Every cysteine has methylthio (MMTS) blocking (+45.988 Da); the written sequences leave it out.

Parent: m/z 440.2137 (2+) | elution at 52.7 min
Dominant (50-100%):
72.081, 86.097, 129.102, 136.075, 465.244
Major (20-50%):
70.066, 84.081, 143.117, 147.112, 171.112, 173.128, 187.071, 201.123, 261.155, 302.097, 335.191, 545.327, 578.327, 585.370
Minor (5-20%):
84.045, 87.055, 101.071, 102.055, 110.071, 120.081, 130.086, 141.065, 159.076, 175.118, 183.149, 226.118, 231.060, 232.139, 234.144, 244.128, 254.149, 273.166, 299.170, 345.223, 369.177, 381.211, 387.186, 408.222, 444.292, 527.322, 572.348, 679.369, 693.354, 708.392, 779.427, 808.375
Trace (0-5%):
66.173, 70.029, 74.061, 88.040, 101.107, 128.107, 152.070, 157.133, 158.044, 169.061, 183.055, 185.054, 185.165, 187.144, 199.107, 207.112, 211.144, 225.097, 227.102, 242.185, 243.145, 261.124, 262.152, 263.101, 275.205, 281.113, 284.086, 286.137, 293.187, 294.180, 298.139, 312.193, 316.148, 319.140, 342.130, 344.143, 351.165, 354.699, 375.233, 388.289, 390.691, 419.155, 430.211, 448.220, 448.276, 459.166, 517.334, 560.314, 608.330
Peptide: AN(+0.98)DIGFNK (confidence 0.99)
Theoretical neutral mass: 878.4134 Da | Error: -0.6 ppm | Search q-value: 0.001 | Observed mass: 878.413 Da | Residues whose order the peaks leave open: none
Assigned peaks:
84.081 immonium K-17
86.097 immonium L/I
87.055 immonium N
88.040 immonium D
101.107 immonium K
120.081 immonium F
129.102 y1-18
130.086 y1-17
147.112 y1
159.076 a2
169.061 b2-18
187.071 b2
243.145 y2-18
244.128 y2-17
261.155 y2
284.086 b3-18
286.137 int. DIG
302.097 b3
319.140 int. GFN
344.143 int. N(+0.98)DI
408.222 y3
448.220 y4-17
465.244 y4
578.327 y5
693.354 y6
808.375 y7

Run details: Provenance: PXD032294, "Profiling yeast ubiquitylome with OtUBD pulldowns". The material is from Saccharomyces cerevisiae. The sample: material: whole cell lysate, affinity pulldown eluate; medium: YPD; time: mid-exponential phase. Digestion was done with trypsin. Mass spectrometer used: Q Exactive.